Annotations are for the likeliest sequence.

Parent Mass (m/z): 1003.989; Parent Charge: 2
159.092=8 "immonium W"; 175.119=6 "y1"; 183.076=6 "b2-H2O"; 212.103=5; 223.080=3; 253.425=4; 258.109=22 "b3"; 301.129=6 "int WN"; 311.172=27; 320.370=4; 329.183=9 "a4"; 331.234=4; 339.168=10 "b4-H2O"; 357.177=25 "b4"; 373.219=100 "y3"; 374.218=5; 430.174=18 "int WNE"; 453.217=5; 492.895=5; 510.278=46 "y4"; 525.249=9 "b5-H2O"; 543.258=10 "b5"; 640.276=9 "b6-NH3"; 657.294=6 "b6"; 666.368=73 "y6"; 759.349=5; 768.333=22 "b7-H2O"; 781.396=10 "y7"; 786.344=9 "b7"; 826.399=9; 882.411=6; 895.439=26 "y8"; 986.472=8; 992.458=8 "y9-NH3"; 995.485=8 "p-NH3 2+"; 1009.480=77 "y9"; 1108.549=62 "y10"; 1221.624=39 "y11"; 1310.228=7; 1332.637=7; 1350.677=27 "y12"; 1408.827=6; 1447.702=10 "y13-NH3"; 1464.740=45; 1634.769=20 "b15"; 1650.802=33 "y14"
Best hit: EAGVWNELVNNDGVHPTR [99%]
Mods: none
Monoisotopic mass: 2005.9606 Da
Backbone bonds with an ion: 13 of 17
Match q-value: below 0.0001
Species: Bdellovibrio bacteriovorus
Measured neutral mass: 2005.963 Da

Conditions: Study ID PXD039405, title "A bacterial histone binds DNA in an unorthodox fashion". Sample details: organism: Bdellovibrio bacteriovorus; material: cells; extract: whole cell extract; method: Q Exactive, HCD, 120 min gradient. The digest was prepared with trypsin. The technique used to fragment the peptides was HCD.